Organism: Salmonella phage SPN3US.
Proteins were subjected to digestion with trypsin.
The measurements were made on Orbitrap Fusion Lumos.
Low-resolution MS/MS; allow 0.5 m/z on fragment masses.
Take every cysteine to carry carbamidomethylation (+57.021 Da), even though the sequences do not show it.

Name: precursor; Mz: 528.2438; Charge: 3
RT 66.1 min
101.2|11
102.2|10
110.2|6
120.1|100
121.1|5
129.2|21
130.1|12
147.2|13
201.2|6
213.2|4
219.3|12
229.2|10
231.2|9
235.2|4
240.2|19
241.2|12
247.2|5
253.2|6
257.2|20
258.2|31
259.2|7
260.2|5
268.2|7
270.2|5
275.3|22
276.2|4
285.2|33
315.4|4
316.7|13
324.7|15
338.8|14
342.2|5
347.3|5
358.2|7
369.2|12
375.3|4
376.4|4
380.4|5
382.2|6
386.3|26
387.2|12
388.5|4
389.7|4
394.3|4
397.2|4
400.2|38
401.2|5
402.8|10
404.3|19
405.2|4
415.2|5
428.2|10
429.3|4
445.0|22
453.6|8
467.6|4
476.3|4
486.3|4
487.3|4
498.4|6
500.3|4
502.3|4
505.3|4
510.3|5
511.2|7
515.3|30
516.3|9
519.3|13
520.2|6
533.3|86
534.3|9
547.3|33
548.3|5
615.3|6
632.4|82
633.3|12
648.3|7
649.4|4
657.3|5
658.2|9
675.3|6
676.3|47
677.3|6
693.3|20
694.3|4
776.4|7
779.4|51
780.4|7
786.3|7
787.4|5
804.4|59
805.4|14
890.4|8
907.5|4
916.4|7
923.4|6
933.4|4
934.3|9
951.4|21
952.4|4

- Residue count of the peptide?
  A total of 12 residues.

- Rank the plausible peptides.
  #1 FHDFEQFVEEQK - 98%

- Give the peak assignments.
  110.2 = imm(H), 120.1 = imm(F), 129.2 = y1-18, 147.2 = y1, 257.2 = a2 or y2-18, 258.2 = y2-17, 275.3 = y2, 285.2 = b2, 316.7 = y5^2+, 338.8 = b5^2+, 382.2 = b3-18, 386.3 = y3-18, 400.2 = b3, 401.2 = b3 isotope, 402.8 = b6^2+, 404.3 = y3, 405.2 = y3 isotope, 476.3 = b7^2+, 515.3 = y4-18, 533.3 = y4, 534.3 = y4 isotope, 547.3 = b4, 548.3 = b4 isotope, 615.3 = y5-17, 632.4 = y5, 633.3 = y5 isotope, 658.2 = b5-18, 676.3 = b5, 677.3 = b5 isotope, 779.4 = y6, 780.4 = y6 isotope, 804.4 = b6, 805.4 = b6 isotope, 907.5 = y7, 933.4 = b7-18, 951.4 = b7, 952.4 = b7 isotope

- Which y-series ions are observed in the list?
  y1, y2, y3, y4, y5, y6 and y7.

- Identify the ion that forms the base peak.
  That's imm(F) at m/z 120.1, in other words the immonium ion of phenylalanine.

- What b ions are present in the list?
  b2, b3, b4, b5, b6 and b7.

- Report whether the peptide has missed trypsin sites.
  None.